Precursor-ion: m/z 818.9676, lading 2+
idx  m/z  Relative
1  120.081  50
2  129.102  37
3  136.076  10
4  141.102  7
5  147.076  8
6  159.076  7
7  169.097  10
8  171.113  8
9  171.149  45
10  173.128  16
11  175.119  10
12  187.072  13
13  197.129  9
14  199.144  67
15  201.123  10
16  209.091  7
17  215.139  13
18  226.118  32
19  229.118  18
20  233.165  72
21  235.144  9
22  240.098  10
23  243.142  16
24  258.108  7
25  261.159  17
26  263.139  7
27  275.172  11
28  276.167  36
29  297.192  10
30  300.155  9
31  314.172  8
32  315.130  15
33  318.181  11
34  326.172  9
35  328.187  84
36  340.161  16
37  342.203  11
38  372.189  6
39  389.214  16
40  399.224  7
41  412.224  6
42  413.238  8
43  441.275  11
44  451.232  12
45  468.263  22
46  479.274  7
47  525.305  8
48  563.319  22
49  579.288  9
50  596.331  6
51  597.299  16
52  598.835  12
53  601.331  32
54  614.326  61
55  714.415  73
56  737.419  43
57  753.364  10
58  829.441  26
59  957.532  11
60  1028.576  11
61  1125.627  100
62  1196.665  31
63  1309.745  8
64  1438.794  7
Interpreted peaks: 141.10 [int(AP-CO)] | 169.10 [int(AP)] | 171.15 [a(2)] | 175.12 [y(1)] | 197.13 [int(PV)] | 199.14 [b(2)] | 201.12 [int(VE-CO)] | 229.12 [int(VE)] | 276.17 [y(2)] | 297.19 [int(PAK)] | 314.17 [int(EIA)] | 326.17 [int(DLP)] | 328.19 [b(3)] | 342.20 [int(VEI)] | 413.24 [int(VEIA)] | 441.28 [b(4)] | 479.27 [y(8)++] | 525.31 [int(PAKDL)] | 563.32 [y(10)++] | 598.84 [y(11)++] | 601.33 [y(5)] | 714.42 [y(6)] | 829.44 [y(7)] | 957.53 [y(8)] | 1028.58 [y(9)] | 1125.63 [y(10)] | 1196.67 [y(11)] | 1309.75 [y(12)] | 1438.79 [y(13)]
Interpretation: VVEIAPAKDLPVETR - 60% / VVELAPAKDLPVETR - 35%
The I/L forms fit the peaks equally well.
Observed mass: 1635.921 Da

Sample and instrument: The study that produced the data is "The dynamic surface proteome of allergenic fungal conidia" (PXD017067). Live conidia washed in ammonium bicarbonate, shaved with trypsin for 5 min, filtered and dried; secreted proteins purified by C4 SPE and digested. Nano-RSLC C18 reversed-phase, Q Exactive Plus/HF, positive mode, Top10 DDA with HCD. The sample: organism: Alternaria alternata; material: resting conidia. The digestion used trypsin.